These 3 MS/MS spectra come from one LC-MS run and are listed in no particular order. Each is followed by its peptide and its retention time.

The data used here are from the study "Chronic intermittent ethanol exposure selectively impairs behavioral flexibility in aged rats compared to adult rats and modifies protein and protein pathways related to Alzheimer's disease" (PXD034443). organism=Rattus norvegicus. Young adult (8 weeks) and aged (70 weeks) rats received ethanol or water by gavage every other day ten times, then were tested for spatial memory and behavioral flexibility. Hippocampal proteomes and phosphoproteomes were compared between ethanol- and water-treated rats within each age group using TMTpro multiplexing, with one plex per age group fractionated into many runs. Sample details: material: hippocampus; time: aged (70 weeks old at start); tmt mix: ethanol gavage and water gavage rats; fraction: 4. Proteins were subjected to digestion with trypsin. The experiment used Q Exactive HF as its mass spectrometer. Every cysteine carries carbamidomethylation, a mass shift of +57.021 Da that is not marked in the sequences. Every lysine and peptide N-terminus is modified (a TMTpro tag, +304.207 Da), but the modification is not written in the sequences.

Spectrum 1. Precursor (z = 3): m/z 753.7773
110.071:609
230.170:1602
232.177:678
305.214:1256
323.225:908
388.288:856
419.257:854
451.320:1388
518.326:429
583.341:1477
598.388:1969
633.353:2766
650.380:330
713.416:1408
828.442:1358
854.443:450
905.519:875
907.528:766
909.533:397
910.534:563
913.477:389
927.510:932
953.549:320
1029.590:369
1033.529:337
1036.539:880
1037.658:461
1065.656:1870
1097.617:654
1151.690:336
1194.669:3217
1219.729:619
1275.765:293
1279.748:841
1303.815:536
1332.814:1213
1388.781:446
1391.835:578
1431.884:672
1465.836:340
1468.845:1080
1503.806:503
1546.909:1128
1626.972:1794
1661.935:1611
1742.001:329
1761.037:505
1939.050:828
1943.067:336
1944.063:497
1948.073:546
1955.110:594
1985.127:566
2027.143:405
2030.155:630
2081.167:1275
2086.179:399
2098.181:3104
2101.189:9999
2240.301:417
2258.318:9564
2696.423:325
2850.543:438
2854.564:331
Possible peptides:
* NVDKPGLVDDFK (very high)
What each peak is: y8 (1194.669), b3 (633.353), y2 (598.388), b4 (1065.656), y9 (1626.972), b10 (1661.935), y3 (713.416), y1 (451.320), y4 (828.442), cleaved tag (305.214), b7 (1332.814), b9 (1546.909), y5 (927.510), b1 (419.257), b8 (1431.884), y7 (1097.617), b6 (1219.729), a4 (1037.658), b2 (518.326), y10 (1742.001)
tR = 63.4 min

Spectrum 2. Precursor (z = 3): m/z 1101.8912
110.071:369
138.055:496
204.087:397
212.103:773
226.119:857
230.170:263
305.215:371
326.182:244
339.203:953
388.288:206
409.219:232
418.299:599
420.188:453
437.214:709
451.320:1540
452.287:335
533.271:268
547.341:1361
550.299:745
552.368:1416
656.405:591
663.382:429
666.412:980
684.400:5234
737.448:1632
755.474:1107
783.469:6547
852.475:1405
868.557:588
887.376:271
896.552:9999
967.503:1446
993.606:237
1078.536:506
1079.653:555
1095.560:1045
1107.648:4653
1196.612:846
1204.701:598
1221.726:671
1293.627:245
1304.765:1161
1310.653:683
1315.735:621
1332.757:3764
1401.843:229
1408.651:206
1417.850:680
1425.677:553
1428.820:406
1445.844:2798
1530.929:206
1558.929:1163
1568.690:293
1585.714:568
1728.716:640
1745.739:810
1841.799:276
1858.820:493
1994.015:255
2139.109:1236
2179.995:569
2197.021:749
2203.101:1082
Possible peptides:
* LEHVLPNPQLLCCDNTQN[+0.9840]DANTK (very high)
What each peak is: b5 (896.552), b4 (783.469), b3 (684.400), b7 (1107.648), b9 (1332.757), b10 (1445.844), y4 (737.448), y1 (451.320), y6 (967.503), y2 (552.368), y5 (852.475), b2 (547.341), b11 (1558.929), a9 (1304.765), a4 (755.474), y7 (1095.560), y3 (666.412), internal PQL (339.203), internal PQ (226.119), y8 (1196.612), y12 (1745.739), internal PN (212.103), y16 (2197.021), internal PNPQL (550.299), internal PNPQ (437.214), y9 (1310.653), a10 (1417.850), y12-17 (1728.716), b9-17 (1315.735), b1 (418.299), b8 (1204.701), a3 (656.405), a5 (868.557), y16-17 (2179.995), y11 (1585.714), a7 (1079.653), y10 (1425.677), y7-17 (1078.536), y13 (1858.820), internal PNPQLL (663.382), b10-17 (1428.820), cleaved tag (305.215), immonium H (110.071), internal PQLL (452.287), y11-17 (1568.690), y13-17 (1841.799), b14 (1994.015), y9-17 (1293.627), b6 (993.606), a11 (1530.929), y10-17 (1408.651)
tR = 73.6 min

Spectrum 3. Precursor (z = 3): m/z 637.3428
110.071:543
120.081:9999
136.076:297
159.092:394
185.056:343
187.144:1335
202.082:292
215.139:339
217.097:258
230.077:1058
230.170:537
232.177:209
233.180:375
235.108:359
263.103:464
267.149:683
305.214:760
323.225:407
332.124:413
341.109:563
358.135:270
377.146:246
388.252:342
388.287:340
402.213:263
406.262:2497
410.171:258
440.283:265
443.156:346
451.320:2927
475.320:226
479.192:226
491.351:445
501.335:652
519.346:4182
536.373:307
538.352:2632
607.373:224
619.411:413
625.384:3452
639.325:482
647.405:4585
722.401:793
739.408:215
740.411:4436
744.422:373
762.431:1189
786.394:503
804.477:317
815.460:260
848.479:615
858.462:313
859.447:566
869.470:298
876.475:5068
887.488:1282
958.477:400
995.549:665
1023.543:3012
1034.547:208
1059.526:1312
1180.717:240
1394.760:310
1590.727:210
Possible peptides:
* TIQN[+0.9840]NFFDSSK (high)
What each peak is: immonium F (120.081), b5 (876.475), b3 (647.405), y4 (740.411), b2 (519.346), y3 (625.384), b6 (1023.543), y1 (451.320), y2 (538.352), b1 (406.262), b4 (762.431), internal N[+0.9840]N (230.077), y4-18 (722.401), cleaved tag (305.214), a6 (995.549), b2-18 (501.335), a5 (848.479), b5-17 (859.447), internal FD (263.103), a2 (491.351), a3 (619.411), b4-18 (744.422), internal FD-28 (235.108), b5-18 (858.462), y5-18 (869.470), internal N[+0.9840]N-28 (202.082), internal QN[+0.9840]N (358.135), internal FFD (410.171), internal N[+0.9840]NF (377.146), y3-18 (607.373), y6 (1034.547)
tR = 69.7 min